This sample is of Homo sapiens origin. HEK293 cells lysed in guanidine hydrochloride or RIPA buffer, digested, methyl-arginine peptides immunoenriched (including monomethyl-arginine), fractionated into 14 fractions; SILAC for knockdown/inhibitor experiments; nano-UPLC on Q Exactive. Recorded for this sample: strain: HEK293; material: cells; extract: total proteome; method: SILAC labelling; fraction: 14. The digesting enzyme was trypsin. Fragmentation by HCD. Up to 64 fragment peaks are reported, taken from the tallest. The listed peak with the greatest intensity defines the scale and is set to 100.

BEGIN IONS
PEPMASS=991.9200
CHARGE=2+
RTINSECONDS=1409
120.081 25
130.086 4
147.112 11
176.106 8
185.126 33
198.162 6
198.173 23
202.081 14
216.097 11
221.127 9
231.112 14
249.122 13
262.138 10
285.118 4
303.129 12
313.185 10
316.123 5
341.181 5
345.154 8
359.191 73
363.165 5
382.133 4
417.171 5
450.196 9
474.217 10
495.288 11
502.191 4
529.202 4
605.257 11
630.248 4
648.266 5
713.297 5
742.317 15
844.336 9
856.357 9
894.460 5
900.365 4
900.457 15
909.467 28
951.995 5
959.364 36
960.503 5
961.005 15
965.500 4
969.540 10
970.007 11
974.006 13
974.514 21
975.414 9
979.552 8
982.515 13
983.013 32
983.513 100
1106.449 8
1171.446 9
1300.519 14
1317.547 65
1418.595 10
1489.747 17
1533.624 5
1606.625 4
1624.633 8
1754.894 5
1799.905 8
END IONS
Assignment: FTNSNTPNSYNHMDPDK selected as M+1 (confidence 0.60); alternatively FTNSN[+0.9840]TPNSYNHMDPDK (confidence 0.30)
A deamidated peptide is hard to tell from a heavier isotope of the unmodified one.
From protein: Torsin-1A-interacting protein 1 (TOR1AIP1, Q5JTV8); Precursor neutral mass: 1981.825 Da (M+1 peak)
Interpreted peaks (first sequence): 120.081 is immonium F, 130.086 is y1-NH3, 147.112 is y1, 221.127 is a2, 231.112 is b2-H2O, 249.122 is b2, 262.138 is y2, 285.118 is internal TNS-H2O, 303.129 is internal TNS, 316.123 is internal NSN, 341.181 is y3-H2O, 345.154 is b3-H2O, 359.191 is y3, 363.165 is b3, 417.171 is internal TNSN, 450.196 is b4, 474.217 is y4, 605.257 is y5, 648.266 is b6-NH3, 713.297 is internal PNSYNH, 742.317 is y6, 856.357 is y7, 1106.449 is y9, 1300.519 is y11-NH3, 1317.547 is y11, 1418.595 is y12, 1606.625 is b14-NH3